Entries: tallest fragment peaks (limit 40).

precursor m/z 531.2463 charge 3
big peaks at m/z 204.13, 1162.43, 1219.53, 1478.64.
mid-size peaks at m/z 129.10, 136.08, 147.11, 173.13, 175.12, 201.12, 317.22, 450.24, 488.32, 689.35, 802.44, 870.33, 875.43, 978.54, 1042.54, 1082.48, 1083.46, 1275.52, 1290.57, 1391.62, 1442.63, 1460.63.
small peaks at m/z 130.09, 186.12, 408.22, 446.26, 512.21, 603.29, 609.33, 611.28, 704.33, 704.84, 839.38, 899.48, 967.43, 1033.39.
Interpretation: ISTAHDQN[Deamidated]DYEIGK
Reliability: 0.95
Other possibilities: none
Cleavages seen: 12 of 13
Source protein: Valine--tRNA ligase (LOC113491923, A0A7E5V9I1)
Protein positions: 377-390
Species: Trichoplusia ni
Precursor neutral mass: 1590.717 Da
Identified fragments: 129.10 -> y1-H2O, 130.09 -> y1-NH3, 136.08 -> immonium Y, 147.11 -> y1, 173.13 -> a2, 186.12 -> y2-H2O, 201.12 -> b2, 204.13 -> y2, 317.22 -> y3, 446.26 -> y4, 609.33 -> y5, 839.38 -> y7, 967.43 -> y8, 1082.48 -> y9, 1219.53 -> y10, 1275.52 -> b11, 1290.57 -> y11, 1391.62 -> y12, 1460.63 -> y13-H2O, 1478.64 -> y13

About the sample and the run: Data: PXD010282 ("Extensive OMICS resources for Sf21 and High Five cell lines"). Species listed for the study: Spodoptera frugiperda and Trichoplusia ni. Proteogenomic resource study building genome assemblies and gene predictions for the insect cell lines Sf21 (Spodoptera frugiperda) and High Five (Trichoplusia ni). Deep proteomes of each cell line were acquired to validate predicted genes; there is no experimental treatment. Sample details: strain: High Five; material: cells; extract: tryptic peptides, high pH reversed-phase prefractionated; method: MaxQuant Andromeda peak list, HCD FTMS. The protease used was trypsin. Where isotope peaks gave a fragment's charge, it was converted to its singly charged m/z.